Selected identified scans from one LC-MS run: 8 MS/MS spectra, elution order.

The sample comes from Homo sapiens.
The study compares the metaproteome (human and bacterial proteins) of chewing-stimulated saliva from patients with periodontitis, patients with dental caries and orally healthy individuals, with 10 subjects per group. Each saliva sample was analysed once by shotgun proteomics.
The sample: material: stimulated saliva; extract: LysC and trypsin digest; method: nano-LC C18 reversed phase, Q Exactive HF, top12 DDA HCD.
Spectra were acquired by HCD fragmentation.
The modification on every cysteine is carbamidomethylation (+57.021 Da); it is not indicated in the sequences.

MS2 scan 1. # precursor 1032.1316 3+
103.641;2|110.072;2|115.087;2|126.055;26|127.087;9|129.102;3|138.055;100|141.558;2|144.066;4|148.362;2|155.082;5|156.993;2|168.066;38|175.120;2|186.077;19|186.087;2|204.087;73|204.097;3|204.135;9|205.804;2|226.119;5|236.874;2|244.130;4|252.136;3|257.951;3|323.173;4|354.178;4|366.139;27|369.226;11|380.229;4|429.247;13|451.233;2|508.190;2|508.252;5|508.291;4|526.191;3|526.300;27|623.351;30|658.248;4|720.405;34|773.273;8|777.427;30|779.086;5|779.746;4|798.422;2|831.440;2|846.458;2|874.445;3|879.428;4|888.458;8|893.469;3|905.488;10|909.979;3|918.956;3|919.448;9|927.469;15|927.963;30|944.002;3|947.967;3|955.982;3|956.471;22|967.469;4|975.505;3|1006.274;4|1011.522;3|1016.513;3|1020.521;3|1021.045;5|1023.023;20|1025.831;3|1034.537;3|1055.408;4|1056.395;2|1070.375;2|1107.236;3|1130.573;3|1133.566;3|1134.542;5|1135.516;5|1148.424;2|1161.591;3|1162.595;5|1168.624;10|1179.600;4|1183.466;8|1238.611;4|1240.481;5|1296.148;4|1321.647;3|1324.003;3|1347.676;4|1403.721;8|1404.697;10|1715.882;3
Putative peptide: AGDGNQDDGPQQGPPQQGGQQQ(deam)QGPPPPQGK [0.90]; else AGDGNQDDGPQQGPPQQGGQQ(deam)QQGPPPPQGK [0.05]
Chemical formula: C126H192N42O50
Precursor mass error: -1.4 ppm
Labelled peaks (top candidate): {"204.135": "y2", "429.247": "y4", "526.300": "y5", "623.351": "y6", "720.405": "y7", "777.427": "y8", "905.488": "y9", "1034.537": "y10", "1162.595": "y11", "1347.676": "y13", "1404.697": "y14", "879.428": "y17^2+", "927.963": "y18^2+", "956.471": "y19^2+", "658.248": "b7", "773.273": "b8", "1055.408": "b11", "1183.466": "b12", "1240.481": "b13", "129.102": "y1-H2O", "888.458": "y9-NH3", "919.448": "y18-NH3^2+", "947.967": "y19-NH3^2+", "526.191": "b6-NH3", "252.136": "internal GPP", "323.173": "internal PPQ", "354.178": "internal PQQ", "451.233": "internal PPQQ", "508.252": "internal PQQGP"}

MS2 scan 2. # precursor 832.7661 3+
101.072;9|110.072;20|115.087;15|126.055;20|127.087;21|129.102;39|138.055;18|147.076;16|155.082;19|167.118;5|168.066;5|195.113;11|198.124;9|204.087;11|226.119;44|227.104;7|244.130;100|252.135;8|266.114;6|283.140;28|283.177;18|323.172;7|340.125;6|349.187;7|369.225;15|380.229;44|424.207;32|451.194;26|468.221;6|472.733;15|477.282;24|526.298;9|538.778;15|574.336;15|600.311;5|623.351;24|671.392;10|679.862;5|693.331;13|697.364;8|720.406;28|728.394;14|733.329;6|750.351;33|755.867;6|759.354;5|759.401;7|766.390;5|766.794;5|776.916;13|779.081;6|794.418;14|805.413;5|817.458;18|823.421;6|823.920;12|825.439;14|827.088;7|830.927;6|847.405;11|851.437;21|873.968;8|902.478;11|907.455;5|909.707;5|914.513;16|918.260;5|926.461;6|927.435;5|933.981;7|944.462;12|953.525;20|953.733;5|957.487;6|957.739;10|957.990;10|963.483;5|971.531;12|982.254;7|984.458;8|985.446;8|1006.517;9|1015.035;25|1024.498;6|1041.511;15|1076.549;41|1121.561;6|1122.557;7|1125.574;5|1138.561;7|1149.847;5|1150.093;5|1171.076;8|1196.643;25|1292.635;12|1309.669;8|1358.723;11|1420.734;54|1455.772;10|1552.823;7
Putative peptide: (pyro)-QGGNKPQGPPPPPGKPQGPPPQGGNK [0.99]
Chemical formula: C110H170N34O33
Precursor mass error: +3.8 ppm
Labelled peaks: {"252.135": "y5^2+", "600.311": "y6", "697.364": "y7", "349.187": "y7^2+", "794.418": "y8", "851.437": "y9", "1076.549": "y11", "538.778": "y11^2+", "1358.723": "y14", "679.862": "y14^2+", "1455.772": "y15", "728.394": "y15^2+", "1552.823": "y16", "776.916": "y16^2+", "825.439": "y17^2+", "873.968": "y18^2+", "902.478": "y19^2+", "1015.035": "y21^2+", "340.125": "b4", "468.221": "b5", "283.140": "b6^2+", "693.331": "b7", "750.351": "b8", "847.405": "b9", "424.207": "b9^2+", "944.462": "b10", "472.733": "b10^2+", "1041.511": "b11", "1138.561": "b12", "1292.635": "b14", "1420.734": "b15", "759.401": "b16^2+", "823.421": "b17^2+", "129.102": "y1-H2O", "244.130": "y2-NH3", "957.990": "y20-NH3^2+", "1006.517": "y21-NH3^2+", "451.194": "b5-NH3", "733.329": "b8-NH3", "927.435": "b10-NH3", "827.088": "precursor-NH3^3+", "127.087": "internal GP-CO", "155.082": "internal GP", "167.118": "internal PP-CO", "195.113": "internal PP", "198.124": "internal PQ-CO", "226.119": "internal PQ", "283.177": "internal PGK", "323.172": "internal PPQ", "380.229": "internal PPGK", "477.282": "internal PPPGK", "574.336": "internal PPPPGK", "101.072": "Imm-Q"}

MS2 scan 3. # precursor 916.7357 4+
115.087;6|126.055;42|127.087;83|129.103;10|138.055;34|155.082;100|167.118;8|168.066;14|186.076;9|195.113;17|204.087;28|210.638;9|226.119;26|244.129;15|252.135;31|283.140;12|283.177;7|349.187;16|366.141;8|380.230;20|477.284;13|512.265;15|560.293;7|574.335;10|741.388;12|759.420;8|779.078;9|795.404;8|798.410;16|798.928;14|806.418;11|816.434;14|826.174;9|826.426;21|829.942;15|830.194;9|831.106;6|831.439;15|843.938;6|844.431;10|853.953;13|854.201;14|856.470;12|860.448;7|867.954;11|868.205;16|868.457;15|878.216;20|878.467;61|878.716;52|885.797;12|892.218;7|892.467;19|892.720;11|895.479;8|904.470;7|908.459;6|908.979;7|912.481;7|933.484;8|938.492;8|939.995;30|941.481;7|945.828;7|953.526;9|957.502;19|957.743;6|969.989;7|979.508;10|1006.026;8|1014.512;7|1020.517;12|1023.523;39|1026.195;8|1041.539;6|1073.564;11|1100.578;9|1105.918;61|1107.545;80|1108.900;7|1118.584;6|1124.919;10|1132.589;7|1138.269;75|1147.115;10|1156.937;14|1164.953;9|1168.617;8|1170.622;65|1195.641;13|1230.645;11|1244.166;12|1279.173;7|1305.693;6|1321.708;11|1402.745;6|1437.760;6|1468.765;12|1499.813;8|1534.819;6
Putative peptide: GPPPPPGKPQGPPPQGGNKPQGPPPPGKPQGPPAQGGSK [0.90]
Chemical formula: C164H255N49O47
Precursor mass error: +1.8 ppm
Labelled peaks: {"741.388": "y8", "798.410": "y9", "1023.523": "y11", "512.265": "y11^2+", "1305.693": "y14", "1402.745": "y15", "1499.813": "y16", "798.928": "y17^2+", "939.995": "y20^2+", "1230.645": "y26^2+", "1279.173": "y27^2+", "904.470": "y29^3+", "1468.765": "y31^2+", "979.508": "y31^3+", "1073.564": "y34^3+", "1105.918": "y35^3+", "1138.269": "y36^3+", "853.953": "y36^4+", "1170.622": "y37^3+", "878.216": "y37^4+", "155.082": "b2", "252.135": "b3", "349.187": "b4", "953.526": "b10", "1006.026": "b21^2+", "129.103": "y1-H2O", "908.459": "y10-H2O", "933.484": "b20-NH3^2+", "127.087": "a2", "912.481": "precursor-NH3^4+", "283.140": "internal PQG", "283.177": "internal PGK", "380.230": "internal PPGK", "477.284": "internal PPPGK", "574.335": "internal PPPPGK", "854.201": "y36^4+ 13C", "878.467": "y37^4+ 13C", "878.716": "y37^4+ 13C2"}

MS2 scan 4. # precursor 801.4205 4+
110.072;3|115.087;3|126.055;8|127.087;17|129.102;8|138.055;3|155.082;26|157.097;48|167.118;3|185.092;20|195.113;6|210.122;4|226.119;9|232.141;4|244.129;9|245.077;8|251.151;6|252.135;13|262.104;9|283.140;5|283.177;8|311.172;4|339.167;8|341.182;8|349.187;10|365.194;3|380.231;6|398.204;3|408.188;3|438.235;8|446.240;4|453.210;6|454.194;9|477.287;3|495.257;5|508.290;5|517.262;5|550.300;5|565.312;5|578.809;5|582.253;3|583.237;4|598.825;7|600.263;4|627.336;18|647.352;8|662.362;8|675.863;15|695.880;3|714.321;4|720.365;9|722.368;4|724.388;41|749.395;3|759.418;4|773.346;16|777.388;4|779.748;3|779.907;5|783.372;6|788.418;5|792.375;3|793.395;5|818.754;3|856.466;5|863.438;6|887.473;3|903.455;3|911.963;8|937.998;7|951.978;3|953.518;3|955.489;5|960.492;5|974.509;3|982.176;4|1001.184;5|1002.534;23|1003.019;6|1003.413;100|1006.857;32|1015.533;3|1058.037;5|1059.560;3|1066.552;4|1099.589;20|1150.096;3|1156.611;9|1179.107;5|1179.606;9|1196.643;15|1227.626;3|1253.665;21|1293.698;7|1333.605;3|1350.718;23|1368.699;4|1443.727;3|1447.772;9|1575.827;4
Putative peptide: SPPGKPQGPPQQEGNKPQGPPPPGKPQGPPPAG [0.98]
Chemical formula: C142H220N42O43
Precursor mass error: +6.5 ppm
Labelled peaks: {"244.129": "y3", "341.182": "y4", "438.235": "y5", "495.257": "y6", "720.365": "y8", "1002.534": "y11", "1099.589": "y12", "550.300": "y12^2+", "1196.643": "y13", "598.825": "y13^2+", "1293.698": "y14", "647.352": "y14^2+", "1350.718": "y15", "675.863": "y15^2+", "1575.827": "y17", "788.418": "y17^2+", "937.998": "y20^2+", "1066.552": "y22^2+", "1179.107": "y24^2+", "1227.626": "y25^2+", "818.754": "y25^3+", "1368.699": "y28^2+", "974.509": "y30^3+", "1006.857": "y31^3+", "185.092": "b2", "339.167": "b4", "749.395": "b8", "955.489": "b19^2+", "226.119": "y3-H2O", "1179.606": "y13-NH3", "779.907": "y17-NH3^2+", "1058.037": "y22-NH3^2+", "157.097": "a2", "311.172": "a4", "252.135": "internal PPG", "283.140": "internal PQG", "283.177": "internal PGK", "349.187": "internal GPPP", "380.231": "internal PPGK", "446.240": "internal PPPPG", "508.290": "internal PGKPQ", "565.312": "internal PGKPQG"}

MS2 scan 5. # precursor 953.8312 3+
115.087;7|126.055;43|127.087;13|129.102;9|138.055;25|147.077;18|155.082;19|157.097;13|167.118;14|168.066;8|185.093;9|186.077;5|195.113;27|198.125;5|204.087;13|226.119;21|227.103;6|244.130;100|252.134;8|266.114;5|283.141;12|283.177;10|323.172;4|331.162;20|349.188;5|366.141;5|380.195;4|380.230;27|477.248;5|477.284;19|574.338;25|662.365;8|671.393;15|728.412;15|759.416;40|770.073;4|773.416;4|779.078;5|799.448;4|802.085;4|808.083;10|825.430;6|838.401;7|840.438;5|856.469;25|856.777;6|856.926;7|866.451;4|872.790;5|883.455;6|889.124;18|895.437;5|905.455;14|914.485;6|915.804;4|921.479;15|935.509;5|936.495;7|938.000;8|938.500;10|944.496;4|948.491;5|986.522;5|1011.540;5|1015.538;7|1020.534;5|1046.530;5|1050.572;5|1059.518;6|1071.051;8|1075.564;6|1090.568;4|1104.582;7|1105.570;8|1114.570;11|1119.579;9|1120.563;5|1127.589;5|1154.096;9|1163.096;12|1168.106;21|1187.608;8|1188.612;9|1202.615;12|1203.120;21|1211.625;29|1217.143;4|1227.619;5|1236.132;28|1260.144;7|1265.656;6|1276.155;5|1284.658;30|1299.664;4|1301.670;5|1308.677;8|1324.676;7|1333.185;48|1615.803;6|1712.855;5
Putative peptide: PPPPPPGKPQGPPPQGGRPQGPPQGQSPQ [0.90]
Chemical formula: C127H195N39O37
Precursor mass error: +4.9 ppm
Labelled peaks: {"147.077": "y1", "244.130": "y2", "331.162": "y3", "838.401": "y8", "1615.803": "y16", "1712.855": "y17", "856.926": "y17^2+", "905.455": "y18^2+", "1046.530": "y21^2+", "1187.608": "y24^2+", "1236.132": "y25^2+", "1284.658": "y26^2+", "856.777": "y26^3+", "1333.185": "y27^2+", "889.124": "y27^3+", "921.479": "y28^3+", "195.113": "b2", "1050.572": "b11", "1011.540": "b21^2+", "1308.677": "b27^2+", "226.119": "y2-H2O", "227.103": "y2-NH3", "1227.619": "y25-NH3^2+", "1276.155": "y26-NH3^2+", "1324.676": "y27-NH3^2+", "662.365": "b14-H2O^2+", "1299.664": "b27-H2O^2+", "167.118": "a2", "252.134": "internal PPG", "283.141": "internal PQG", "283.177": "internal PGK", "323.172": "internal PPQ", "349.188": "internal PPPG", "380.195": "internal PQGP", "380.230": "internal PPGK", "477.248": "internal PQGPP", "477.284": "internal PPPGK", "574.338": "internal PPPPGK"}

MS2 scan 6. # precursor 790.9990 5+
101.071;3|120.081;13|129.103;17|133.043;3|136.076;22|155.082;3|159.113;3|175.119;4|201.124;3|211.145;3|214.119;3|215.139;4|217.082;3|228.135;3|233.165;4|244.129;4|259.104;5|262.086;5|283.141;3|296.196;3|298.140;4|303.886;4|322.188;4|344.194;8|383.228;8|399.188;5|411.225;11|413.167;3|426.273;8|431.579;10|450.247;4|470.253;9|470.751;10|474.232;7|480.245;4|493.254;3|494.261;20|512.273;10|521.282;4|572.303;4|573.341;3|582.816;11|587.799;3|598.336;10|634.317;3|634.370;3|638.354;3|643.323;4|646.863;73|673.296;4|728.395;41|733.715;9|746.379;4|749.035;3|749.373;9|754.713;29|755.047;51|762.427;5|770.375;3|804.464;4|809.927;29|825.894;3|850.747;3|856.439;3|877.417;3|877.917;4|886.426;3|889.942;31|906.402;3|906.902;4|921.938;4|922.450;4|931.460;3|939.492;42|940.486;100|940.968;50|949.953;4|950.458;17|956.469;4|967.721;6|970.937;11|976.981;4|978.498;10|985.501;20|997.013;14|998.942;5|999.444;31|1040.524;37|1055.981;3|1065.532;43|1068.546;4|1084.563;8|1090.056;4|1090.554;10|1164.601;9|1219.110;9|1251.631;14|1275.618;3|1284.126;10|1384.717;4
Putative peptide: KSPIFGPEEVNSVEGNSVSITCYYPPTSVNRHTRK picked at isotope +1 [0.90]
Chemical formula: C172H269N49O56S
Labelled peaks: {"598.336": "y10^2+", "646.863": "y11^2+", "431.579": "y11^3+", "728.395": "y12^2+", "809.927": "y13^2+", "889.942": "y14^2+", "997.013": "y16^2+", "1040.524": "y17^2+", "1090.056": "y18^2+", "1219.110": "y21^2+", "426.273": "b4", "573.341": "b5", "985.501": "b9", "493.254": "b9^2+", "1084.563": "b10", "643.323": "b12^2+", "1384.717": "b13", "886.426": "b17^2+", "129.103": "y1-H2O", "638.354": "y11-NH3^2+", "931.460": "y15-H2O^2+", "634.317": "b12-H2O^2+", "877.417": "b17-H2O^2+", "877.917": "b17-NH3^2+", "259.104": "internal GNS", "413.167": "internal GPEE", "120.081": "Imm-F", "133.043": "Imm-C(cam)", "136.076": "Imm-Y", "1090.554": "y18^2+ 13C"}

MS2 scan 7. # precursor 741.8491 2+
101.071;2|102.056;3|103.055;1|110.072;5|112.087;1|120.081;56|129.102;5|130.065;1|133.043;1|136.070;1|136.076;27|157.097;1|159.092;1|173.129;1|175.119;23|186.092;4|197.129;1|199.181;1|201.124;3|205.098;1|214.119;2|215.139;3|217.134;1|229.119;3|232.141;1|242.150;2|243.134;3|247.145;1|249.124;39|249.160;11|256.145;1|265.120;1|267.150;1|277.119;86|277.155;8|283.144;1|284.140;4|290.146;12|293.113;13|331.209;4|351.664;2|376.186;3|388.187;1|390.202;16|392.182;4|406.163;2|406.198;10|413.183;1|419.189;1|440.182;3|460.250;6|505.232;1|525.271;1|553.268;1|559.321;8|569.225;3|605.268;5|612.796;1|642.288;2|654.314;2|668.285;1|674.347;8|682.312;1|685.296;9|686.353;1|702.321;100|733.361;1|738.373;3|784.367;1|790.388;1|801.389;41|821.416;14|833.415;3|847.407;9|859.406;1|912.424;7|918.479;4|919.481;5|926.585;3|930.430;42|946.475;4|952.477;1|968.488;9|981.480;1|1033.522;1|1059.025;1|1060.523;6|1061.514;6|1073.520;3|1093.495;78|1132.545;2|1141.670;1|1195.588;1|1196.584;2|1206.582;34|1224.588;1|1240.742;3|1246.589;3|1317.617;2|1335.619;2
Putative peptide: FEIYEVPWEN(deam)R [0.99]
Chemical formula: C70H95N15O21
Precursor mass error: +0.6 ppm
Labelled peaks: {"175.119": "y1", "290.146": "y2", "419.189": "y3", "605.268": "y4", "702.321": "y5", "351.664": "y5^2+", "801.389": "y6", "930.430": "y7", "1093.495": "y8", "1206.582": "y9", "1335.619": "y10", "277.119": "b2", "390.202": "b3", "553.268": "b4", "682.312": "b5", "685.296": "y5-NH3", "784.367": "y6-NH3", "912.424": "y7-H2O", "1317.617": "y10-H2O", "249.124": "a2", "525.271": "a4", "654.314": "a5", "197.129": "internal VP", "201.124": "internal EV-CO", "215.139": "internal EI-CO", "229.119": "internal EV", "243.134": "internal EI", "249.160": "internal IY-CO", "256.145": "internal PW-CO", "265.120": "internal YE-CO", "277.155": "internal IY", "284.140": "internal PW", "293.113": "internal YE", "388.187": "internal EIY-H2O", "392.182": "internal YEV", "406.198": "internal EIY", "413.183": "internal PWE", "102.056": "Imm-E", "112.087": "Imm-R-NH3", "120.081": "Imm-F", "136.076": "Imm-Y", "159.092": "Imm-W"}

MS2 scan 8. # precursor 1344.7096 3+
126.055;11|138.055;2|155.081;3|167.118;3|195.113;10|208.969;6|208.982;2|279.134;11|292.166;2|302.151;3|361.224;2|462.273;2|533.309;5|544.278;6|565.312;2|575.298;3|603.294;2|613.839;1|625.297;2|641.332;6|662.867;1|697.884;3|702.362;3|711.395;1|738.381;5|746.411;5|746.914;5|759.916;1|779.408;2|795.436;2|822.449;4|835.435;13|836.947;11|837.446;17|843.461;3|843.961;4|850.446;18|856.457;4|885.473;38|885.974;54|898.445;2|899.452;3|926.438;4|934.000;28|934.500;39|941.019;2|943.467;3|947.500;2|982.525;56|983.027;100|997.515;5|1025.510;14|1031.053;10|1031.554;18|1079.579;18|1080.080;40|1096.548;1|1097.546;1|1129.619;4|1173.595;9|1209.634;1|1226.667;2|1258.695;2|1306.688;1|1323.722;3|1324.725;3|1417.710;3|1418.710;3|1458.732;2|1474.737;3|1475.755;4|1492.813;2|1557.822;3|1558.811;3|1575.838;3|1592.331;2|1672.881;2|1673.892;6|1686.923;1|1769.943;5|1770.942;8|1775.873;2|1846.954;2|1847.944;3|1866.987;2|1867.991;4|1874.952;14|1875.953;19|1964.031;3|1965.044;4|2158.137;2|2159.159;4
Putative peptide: GPYPPGPLAPPQ(deam)PFGPGFVPPPPPPPYGPGRIPPPPPAPY [0.99]
Chemical formula: C201H279N43O46
Precursor mass error: +6.3 ppm
Labelled peaks: {"279.134": "y2", "544.278": "y5", "641.332": "y6", "738.381": "y7", "835.435": "y8", "1258.695": "y12", "1575.838": "y15", "1672.881": "y16", "836.947": "y16^2+", "1769.943": "y17", "885.473": "y17^2+", "1866.987": "y18", "934.000": "y18^2+", "1964.031": "y19", "982.525": "y19^2+", "1031.053": "y20^2+", "2158.137": "y21", "1079.579": "y21^2+", "155.081": "b2", "779.408": "b8", "850.446": "b9", "947.500": "b10", "1173.595": "b12", "1417.710": "b14", "1474.737": "b15", "1775.873": "b18", "1874.952": "b19", "1558.811": "y15-NH3", "822.449": "a9", "1846.954": "a19", "292.166": "internal PPP", "302.151": "internal PFG", "462.273": "internal PPGPL", "533.309": "internal PPGPLA", "603.294": "internal PFGPGF", "625.297": "internal PPQ(deam)PFG", "837.446": "y16^2+ 13C", "885.974": "y17^2+ 13C", "934.500": "y18^2+ 13C", "983.027": "y19^2+ 13C", "1031.554": "y20^2+ 13C", "1080.080": "y21^2+ 13C", "1418.710": "b14 13C", "1770.942": "y17 13C", "1847.944": "a19 13C", "1867.991": "y18 13C", "1875.953": "b19 13C", "1965.044": "y19 13C"}